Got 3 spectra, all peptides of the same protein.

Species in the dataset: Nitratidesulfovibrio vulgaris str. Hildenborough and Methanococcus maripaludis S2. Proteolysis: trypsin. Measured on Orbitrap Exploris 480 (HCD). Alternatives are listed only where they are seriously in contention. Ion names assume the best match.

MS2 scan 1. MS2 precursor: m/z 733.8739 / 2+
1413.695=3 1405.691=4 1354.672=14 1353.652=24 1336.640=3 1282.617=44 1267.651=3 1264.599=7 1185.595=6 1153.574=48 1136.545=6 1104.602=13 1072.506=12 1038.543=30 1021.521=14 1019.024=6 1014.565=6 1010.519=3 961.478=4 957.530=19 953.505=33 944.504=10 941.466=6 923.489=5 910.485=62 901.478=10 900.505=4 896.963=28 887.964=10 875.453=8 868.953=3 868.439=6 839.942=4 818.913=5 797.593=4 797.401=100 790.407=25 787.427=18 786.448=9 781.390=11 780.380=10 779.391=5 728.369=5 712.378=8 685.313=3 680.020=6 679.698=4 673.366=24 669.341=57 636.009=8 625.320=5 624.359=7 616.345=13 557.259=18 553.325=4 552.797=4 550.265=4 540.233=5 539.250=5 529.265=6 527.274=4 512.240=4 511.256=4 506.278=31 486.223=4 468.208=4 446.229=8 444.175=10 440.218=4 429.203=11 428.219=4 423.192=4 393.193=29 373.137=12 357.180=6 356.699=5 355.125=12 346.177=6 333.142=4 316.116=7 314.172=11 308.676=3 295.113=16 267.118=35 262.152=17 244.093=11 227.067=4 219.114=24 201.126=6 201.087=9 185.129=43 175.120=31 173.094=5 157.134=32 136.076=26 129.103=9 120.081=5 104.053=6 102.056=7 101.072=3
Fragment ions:
175.120,y1 +R
262.152,y2 +S
393.193,y3 +M
506.278,y4 +L
669.341,y5 +Y
797.401,y6 +Q
910.485,y7 +I
1038.543,y8 +Q
1153.574,y9 +D
1282.617,y10 +E
1353.652,y11 +A
185.129,b2 +IA
314.172,b3 +E
429.203,b4 +D
557.259,b5 +Q
779.391,y6-H2O
1021.521,y8-NH3
1136.545,y9-NH3
1264.599,y10-H2O
539.250,b5-H2O
540.233,b5-NH3
157.134,a2
529.265,a5
173.094,internal AE-CO
201.087,internal AE
244.093,internal DQ
316.116,internal AED
355.125,internal EDQ-H2O
357.180,internal DQI
373.137,internal EDQ
444.175,internal AEDQ
486.223,internal EDQI
101.072,Imm-Q
102.056,Imm-E
104.053,Imm-M
136.076,Imm-Y
Top hit: IAEDQIQYLMSR 0.99
Looks chimeric with: KVSEVGPDEMILDIGPATATR/3 at m/z 733.72, with y6 616.345, y7 673.366, y8 786.448, y9 901.478, b9 941.466, y10 1014.565, b10 1072.506, b11 1185.595, b13 1413.695

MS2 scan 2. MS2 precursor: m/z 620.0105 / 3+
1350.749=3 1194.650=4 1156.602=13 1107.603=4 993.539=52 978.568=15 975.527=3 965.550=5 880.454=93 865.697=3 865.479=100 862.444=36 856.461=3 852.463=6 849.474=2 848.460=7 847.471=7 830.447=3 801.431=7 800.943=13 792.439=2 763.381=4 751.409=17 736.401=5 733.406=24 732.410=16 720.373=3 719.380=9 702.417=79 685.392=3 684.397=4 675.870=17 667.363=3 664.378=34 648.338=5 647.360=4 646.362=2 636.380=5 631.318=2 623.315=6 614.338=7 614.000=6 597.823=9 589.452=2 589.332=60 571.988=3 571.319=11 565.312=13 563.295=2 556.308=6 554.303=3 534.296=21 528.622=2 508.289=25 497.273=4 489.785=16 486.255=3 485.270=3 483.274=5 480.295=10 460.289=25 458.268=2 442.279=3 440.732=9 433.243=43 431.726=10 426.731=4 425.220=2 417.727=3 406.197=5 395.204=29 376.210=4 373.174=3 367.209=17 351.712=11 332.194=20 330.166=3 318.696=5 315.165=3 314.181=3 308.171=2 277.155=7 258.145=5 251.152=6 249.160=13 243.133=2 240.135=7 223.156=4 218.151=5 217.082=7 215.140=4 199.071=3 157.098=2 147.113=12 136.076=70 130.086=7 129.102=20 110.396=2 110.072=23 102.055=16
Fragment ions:
147.113,y1 +K
218.151,y2 +A
332.194,y3 +N
460.289,y4 +K
589.332,y5 +E
702.417,y6 +L
351.712,y6²⁺
865.479,y7 +Y
433.243,y7²⁺
978.568,y8 +I
489.785,y8²⁺
1107.603,y9 +E
554.303,y9²⁺
1194.650,y10 +S
597.823,y10²⁺
647.360,y11²⁺ +V
675.870,y12²⁺ +G
732.410,y13²⁺ +L
800.943,y14²⁺ +H
534.296,y14³⁺
571.988,y15³⁺ +L
258.145,b3 +SGL
395.204,b4 +H
508.289,b5 +L
565.312,b6 +G
664.378,b7 +V
751.409,b8 +S
376.210,b8²⁺
880.454,b9 +E
440.732,b9²⁺
993.539,b10 +I
497.273,b10²⁺
1156.602,b11 +Y
856.461,b16²⁺
129.102,y1-H2O
130.086,y1-NH3
314.181,y3-H2O
315.165,y3-NH3
442.279,y4-H2O
571.319,y5-H2O
685.392,y6-NH3
847.471,y7-H2O
848.460,y7-NH3
240.135,b3-H2O
646.362,b7-H2O
733.406,b8-H2O
862.444,b9-H2O
431.726,b9-H2O²⁺
975.527,b10-H2O
367.209,a4
480.295,a5
636.380,a7
852.463,a9
965.550,a10
614.000,prec-H2O³⁺
614.338,prec-NH3³⁺
157.098,internal GV
199.071,internal SE-H2O
215.140,internal EI-CO
217.082,internal SE
223.156,internal LH-CO
243.133,internal EI
249.160,internal IY-CO
251.152,internal LH
277.155,internal IY
308.171,internal GLH
330.166,internal SEI
373.174,internal GVSE
406.197,internal EIY
485.270,internal LEKN
102.055,Imm-E
110.072,Imm-H
136.076,Imm-Y
Top hit: SGLHLGVSEIYLEKNAK 0.99

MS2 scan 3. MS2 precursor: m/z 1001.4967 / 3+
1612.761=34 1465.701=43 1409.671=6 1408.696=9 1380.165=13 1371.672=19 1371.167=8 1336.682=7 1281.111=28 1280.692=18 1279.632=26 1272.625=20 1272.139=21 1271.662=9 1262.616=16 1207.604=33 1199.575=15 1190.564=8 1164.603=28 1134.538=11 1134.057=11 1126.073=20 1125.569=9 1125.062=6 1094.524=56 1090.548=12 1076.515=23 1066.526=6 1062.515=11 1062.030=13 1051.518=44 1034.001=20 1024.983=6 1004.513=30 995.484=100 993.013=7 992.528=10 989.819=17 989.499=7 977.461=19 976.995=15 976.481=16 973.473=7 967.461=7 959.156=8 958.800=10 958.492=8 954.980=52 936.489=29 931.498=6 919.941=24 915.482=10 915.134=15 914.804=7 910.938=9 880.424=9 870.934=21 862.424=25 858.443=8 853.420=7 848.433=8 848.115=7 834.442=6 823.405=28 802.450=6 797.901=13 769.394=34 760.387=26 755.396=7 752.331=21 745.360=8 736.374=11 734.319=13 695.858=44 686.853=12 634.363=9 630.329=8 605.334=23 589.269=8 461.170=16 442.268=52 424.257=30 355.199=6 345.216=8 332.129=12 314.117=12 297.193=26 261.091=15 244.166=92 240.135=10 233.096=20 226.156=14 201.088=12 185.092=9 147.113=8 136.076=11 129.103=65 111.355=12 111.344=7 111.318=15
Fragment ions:
147.113,y1 +K
244.166,y2 +P
345.216,y3 +T
442.268,y4 +P
605.334,y5 +Y
736.374,y6 +M
823.405,y7 +S
936.489,y8 +L
1051.518,y9 +D
1164.603,y10 +I
1279.632,y11 +D
1465.701,y13 +GE
1612.761,y14 +F
870.934,y15²⁺ +K
954.980,y17²⁺ +PA
1004.513,y18²⁺ +V
1062.030,y19²⁺ +D
1126.073,y20²⁺ +K
1207.604,y21²⁺ +Y
1271.662,y22²⁺ +K
914.804,y24³⁺ +AE
261.091,b2 +EM
332.129,b3 +A
461.170,b4 +E
589.269,b5 +K
752.331,b6 +Y
880.424,b7 +K
1094.524,b9 +DV
1262.616,b11 +PA
695.858,b12²⁺ +K
769.394,b13²⁺ +F
797.901,b14²⁺ +G
862.424,b15²⁺ +E
919.941,b16²⁺ +D
976.481,b17²⁺ +I
1034.001,b18²⁺ +D
1090.548,b19²⁺ +L
1134.057,b20²⁺ +S
1199.575,b21²⁺ +M
1281.111,b22²⁺ +Y
1380.165,b24²⁺ +PT
129.103,y1-H2O
226.156,y2-H2O
424.257,y4-H2O
314.117,b3-H2O
734.319,b6-H2O
1076.515,b9-H2O
686.853,b12-H2O²⁺
760.387,b13-H2O²⁺
853.420,b15-H2O²⁺
910.938,b16-H2O²⁺
1024.983,b18-H2O²⁺
1125.062,b20-H2O²⁺
1190.564,b21-H2O²⁺
1371.167,b24-H2O²⁺
233.096,a2
1066.526,a9
995.484,prec-H2O³⁺
201.088,internal AE
297.193,internal PAK
630.329,internal PAKFGE
136.076,Imm-Y
915.134,y24³⁺+i
1125.569,b20-H2O²⁺+i
1371.672,b24-H2O²⁺+i
Top hit: EMAEKYKDVPAKFGEDIDLSMYPTPK 0.99

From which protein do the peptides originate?
SUF system FeS cluster assembly SufBD core domain-containing protein (MMP1169, Q6LY24, Methanococcus maripaludis).

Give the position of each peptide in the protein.
EMAEKYKDVPAKFGEDIDLSMYPTPK (12-37), SGLHLGVSEIYLEKNAK (184-200), IAEDQIQYLMSR (354-365).

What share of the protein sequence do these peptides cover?
Of the 418 residues in the protein, the peptides cover 55, or 13%.